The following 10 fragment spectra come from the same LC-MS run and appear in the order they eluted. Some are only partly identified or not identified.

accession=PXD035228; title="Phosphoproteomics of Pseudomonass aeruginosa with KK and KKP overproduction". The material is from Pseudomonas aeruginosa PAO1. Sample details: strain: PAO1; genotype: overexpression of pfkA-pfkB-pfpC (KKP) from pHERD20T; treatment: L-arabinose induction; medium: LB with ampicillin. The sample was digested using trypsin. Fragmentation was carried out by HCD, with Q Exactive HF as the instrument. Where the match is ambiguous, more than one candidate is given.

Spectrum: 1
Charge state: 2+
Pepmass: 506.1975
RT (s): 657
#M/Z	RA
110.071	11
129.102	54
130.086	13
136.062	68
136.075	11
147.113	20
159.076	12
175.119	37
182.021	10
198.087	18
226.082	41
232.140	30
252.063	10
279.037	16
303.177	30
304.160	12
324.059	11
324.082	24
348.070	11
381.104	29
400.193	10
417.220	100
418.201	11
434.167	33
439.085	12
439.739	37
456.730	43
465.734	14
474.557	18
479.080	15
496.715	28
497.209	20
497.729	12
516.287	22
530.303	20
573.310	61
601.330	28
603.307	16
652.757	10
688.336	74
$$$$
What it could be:
1) (ac)-S(ph)NDGVNAGR: very high, 99%
Calculated mass: 1010.3819 Da
Annotated peaks: 175.119 is y1, 182.021 is a1, 226.082 is b2-H3PO4, 232.140 is y2, 303.177 is y3, 324.059 is b2, 400.193 is y4-NH3, 417.220 is y4, 439.085 is b3, 479.080 is b4-NH3, 516.287 is y5, 573.310 is y6, 688.336 is y7

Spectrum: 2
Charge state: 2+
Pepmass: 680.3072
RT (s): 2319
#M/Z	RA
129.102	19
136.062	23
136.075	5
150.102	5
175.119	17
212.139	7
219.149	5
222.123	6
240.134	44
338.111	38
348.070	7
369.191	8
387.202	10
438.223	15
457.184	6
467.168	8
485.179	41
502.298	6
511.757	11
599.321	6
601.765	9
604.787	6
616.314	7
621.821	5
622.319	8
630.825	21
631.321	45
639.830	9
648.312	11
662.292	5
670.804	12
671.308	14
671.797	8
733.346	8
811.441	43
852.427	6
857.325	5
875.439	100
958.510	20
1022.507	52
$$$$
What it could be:
1) (ac)-S(ph)KFPM(ox)TVQGAR: very low, 35%
Annotated peaks: 175.119 is y1, 240.134 is b2-H3PO4, 338.111 is b2, 387.202 is b3-H3PO4, 438.223 is y8++, 457.184 is a3, 467.168 is b3-H2O, 485.179 is b3, 511.757 is y9++, 631.321 is precursor-H3PO4++, 648.312 is precursor-CH4SO++, 671.308 is precursor-H2O++, 671.797 is precursor-NH3++, 811.441 is y8-CH4SO, 875.439 is y8, 958.510 is y9-CH4SO, 1022.507 is y9

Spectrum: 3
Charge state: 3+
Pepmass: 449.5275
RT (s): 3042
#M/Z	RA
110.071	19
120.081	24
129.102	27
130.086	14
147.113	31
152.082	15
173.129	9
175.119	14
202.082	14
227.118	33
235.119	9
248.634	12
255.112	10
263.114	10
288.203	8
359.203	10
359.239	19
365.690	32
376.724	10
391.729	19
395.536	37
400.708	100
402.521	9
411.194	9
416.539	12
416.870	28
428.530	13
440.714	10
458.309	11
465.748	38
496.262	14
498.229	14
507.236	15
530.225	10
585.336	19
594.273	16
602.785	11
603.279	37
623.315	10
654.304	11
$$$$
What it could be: unassigned

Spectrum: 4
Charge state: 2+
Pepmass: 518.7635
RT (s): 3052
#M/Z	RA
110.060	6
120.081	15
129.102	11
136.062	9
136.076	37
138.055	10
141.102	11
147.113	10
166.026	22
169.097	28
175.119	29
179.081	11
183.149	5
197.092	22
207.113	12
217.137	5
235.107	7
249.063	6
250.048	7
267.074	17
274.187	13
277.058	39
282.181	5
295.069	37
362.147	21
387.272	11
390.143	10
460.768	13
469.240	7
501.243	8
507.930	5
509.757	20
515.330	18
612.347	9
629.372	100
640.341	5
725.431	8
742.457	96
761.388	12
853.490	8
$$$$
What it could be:
1) (ac)-AT(ph)INQLVR: very high, 98%
Calculated mass: 1035.5114 Da
Annotated peaks: 175.119 is y1, 197.092 is b2-H3PO4, 267.074 is a2, 274.187 is y2, 277.058 is b2-H2O, 295.069 is b2, 387.272 is y3, 390.143 is b3-H2O, 509.757 is precursor-H2O++, 515.330 is y4, 612.347 is y5-NH3, 629.372 is y5, 725.431 is y6-NH3, 742.457 is y6

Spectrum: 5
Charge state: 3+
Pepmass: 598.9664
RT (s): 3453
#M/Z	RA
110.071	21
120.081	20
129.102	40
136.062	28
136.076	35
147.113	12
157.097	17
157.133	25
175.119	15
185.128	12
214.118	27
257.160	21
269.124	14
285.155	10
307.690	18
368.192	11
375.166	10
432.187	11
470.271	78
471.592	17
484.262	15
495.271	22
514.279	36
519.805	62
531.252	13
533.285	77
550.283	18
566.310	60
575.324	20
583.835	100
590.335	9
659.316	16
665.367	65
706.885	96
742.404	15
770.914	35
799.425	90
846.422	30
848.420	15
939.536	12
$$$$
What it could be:
1) VGGAT(ph)YQVPVEVRPSR: very high, 99%
Calculated mass: 1793.8825 Da
Annotated peaks: 129.102 is a2, 136.076 is immonium Y, 157.097 is b2, 175.119 is y1, 214.118 is b3, 257.160 is a4, 285.155 is b4, 307.690 is y5++, 368.192 is b5-H3PO4, 470.271 is y8++, 519.805 is y9++, 531.252 is b6-H3PO4, 566.310 is precursor-H3PO4+++, 575.324 is y10-NH3++, 583.835 is y10++, 659.316 is b7-H3PO4, 665.367 is y11++, 706.885 is y12-H3PO4++, 742.404 is y13-H3PO4++, 770.914 is y14-H3PO4++, 799.425 is y15-H3PO4++, 848.420 is y15++, 939.536 is y8

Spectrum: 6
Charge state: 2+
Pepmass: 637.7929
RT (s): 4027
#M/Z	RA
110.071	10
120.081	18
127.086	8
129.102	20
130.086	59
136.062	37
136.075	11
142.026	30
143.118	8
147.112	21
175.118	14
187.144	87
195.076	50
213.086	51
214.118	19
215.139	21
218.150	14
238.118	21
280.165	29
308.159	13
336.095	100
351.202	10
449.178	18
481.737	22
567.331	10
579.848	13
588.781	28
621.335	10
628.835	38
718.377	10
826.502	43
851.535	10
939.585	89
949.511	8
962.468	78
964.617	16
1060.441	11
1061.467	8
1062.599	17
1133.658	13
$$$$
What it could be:
1) TLGSNT(ph)FDIAR: very low, 30%
2) TLGS(ph)NTFDIAR: very low, 30%
Too few site-determining ions to place the modification firmly.
Annotated peaks for the leading candidate: 120.081 is immonium F, 175.118 is y1, 187.144 is a2, 215.139 is b2, 481.737 is y9-H3PO4++, 621.335 is y5, 962.468 is y9-H3PO4, 1060.441 is y9

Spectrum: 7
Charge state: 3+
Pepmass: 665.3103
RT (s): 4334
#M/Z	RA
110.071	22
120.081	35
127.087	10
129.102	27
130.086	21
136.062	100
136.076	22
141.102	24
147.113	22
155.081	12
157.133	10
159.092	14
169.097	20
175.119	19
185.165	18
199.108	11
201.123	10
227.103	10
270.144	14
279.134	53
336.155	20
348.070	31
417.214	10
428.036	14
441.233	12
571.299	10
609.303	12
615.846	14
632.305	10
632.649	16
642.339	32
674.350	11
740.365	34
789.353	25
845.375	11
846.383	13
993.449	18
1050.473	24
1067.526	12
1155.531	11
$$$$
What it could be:
1) APTFPESVADGT(ph)VATWHK: high, 95%
Calculated mass: 1992.8983 Da
Annotated peaks: 110.071 is immonium H, 120.081 is immonium F, 129.102 is y1-H2O, 130.086 is y1-NH3, 141.102 is a2, 147.113 is y1, 159.092 is immonium W, 169.097 is b2, 199.108 is PT internal, 227.103 is PE internal, 270.144 is b3, 417.214 is b4, 441.233 is y8-H3PO4++, 571.299 is y4, 632.649 is precursor-H3PO4+++, 642.339 is y5, 740.365 is y14-H3PO4++, 789.353 is y14++, 1067.526 is y10-H3PO4, 1155.531 is b12-H3PO4

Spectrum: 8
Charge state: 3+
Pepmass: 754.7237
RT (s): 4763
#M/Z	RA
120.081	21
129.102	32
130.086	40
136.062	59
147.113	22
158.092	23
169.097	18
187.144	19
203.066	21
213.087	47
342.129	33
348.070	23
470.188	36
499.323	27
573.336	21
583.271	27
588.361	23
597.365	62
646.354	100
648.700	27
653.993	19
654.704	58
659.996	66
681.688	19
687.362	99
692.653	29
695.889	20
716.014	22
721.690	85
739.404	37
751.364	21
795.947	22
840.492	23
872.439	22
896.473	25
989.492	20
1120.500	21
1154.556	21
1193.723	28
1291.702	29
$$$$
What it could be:
1) SDPDEQLSVPTSVS(ph)LKPLAAK: low, 45%
2) SDPDEQLSVPTS(ph)VSLKPLAAK: very low, 25%
3) SDPDEQLSVPT(ph)SVSLKPLAAK: very low, 15%
Too few site-determining ions to place the modification firmly.
Annotated peaks for the leading candidate: 129.102 is y1-H2O, 130.086 is y1-NH3, 147.113 is y1, 203.066 is b2, 342.129 is PDE internal, 470.188 is PDEQ internal, 499.323 is y5, 583.271 is PDEQL internal, 597.365 is y12-H3PO4++, 646.354 is y12++, 687.362 is y19+++, 695.889 is y13++, 739.404 is y14++, 795.947 is y15++, 1193.723 is y12-H3PO4, 1291.702 is y12

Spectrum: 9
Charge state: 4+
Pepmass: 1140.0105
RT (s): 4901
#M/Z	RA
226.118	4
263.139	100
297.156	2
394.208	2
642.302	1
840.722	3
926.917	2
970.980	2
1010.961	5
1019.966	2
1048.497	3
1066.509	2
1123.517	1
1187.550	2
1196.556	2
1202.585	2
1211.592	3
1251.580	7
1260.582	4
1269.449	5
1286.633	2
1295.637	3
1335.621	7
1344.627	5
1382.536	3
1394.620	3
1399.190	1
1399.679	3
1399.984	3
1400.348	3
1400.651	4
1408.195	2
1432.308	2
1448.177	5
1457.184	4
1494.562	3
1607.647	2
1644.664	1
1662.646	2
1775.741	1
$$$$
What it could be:
1) EPMQRPQQAPQQQS(ph)RPAPQQQPAPQPAQDYDSFDDDIPF: high, 90%
Calculated mass: 4556.0129 Da
Annotated peaks: 226.118 is PQ internal, 263.139 is y2, 297.156 is QAP internal, 394.208 is PAPQ internal, 642.302 is b5, 840.722 is b21+++, 926.917 is b15-H2O++, 970.980 is b17-H3PO4++, 1010.961 is b17-H2O++, 1019.966 is b17++, 1048.497 is b9-H2O, 1066.509 is b9, 1123.517 is b19-H2O++, 1187.550 is b20-H2O++, 1196.556 is b20++, 1211.592 is b21-H3PO4++, 1251.580 is b21-H2O++, 1260.582 is b21++, 1295.637 is b23-H3PO4++, 1335.621 is b23-H2O++, 1344.627 is b23++, 1394.620 is b36+++, 1408.195 is b25-H3PO4++, 1432.308 is b37+++, 1448.177 is b25-H2O++, 1457.184 is b25++, 1644.664 is y14

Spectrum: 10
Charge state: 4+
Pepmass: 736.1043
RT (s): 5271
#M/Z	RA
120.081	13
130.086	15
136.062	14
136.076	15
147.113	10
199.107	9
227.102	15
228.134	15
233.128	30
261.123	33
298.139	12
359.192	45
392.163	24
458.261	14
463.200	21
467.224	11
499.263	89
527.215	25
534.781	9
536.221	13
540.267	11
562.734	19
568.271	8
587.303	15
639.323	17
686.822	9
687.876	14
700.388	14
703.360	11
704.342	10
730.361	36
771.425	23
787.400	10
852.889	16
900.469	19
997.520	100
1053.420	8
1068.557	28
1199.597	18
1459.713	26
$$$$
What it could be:
1) GGSS(ph)TLTASQTAVGALPYMAPEAIEVPDK: very low, 25%
2) GGS(ph)STLTASQTAVGALPYMAPEAIEVPDK: very low, 20%
3) GGSST(ph)LTASQTAVGALPYMAPEAIEVPDK: very low, 20%
4) GGSSTLT(ph)ASQTAVGALPYMAPEAIEVPDK: very low, 10%
Too few site-determining ions to place the modification firmly.
Annotated peaks for the leading candidate: 130.086 is y1-NH3, 136.076 is immonium Y, 147.113 is y1, 199.107 is PE-CO internal, 227.102 is PE internal, 228.134 is AVG internal, 233.128 is PY-CO internal, 261.123 is PY internal, 298.139 is APE internal, 359.192 is y3, 392.163 is PYM internal, 458.261 is y4, 463.200 is PYMA internal, 499.263 is y9++, 534.781 is y10++, 540.267 is PEAIE internal, 587.303 is y5, 700.388 is y6, 730.361 is y13++, 771.425 is y7, 900.469 is y8, 997.520 is y9, 1053.420 is b11-H2O, 1068.557 is y10, 1199.597 is y11, 1459.713 is y13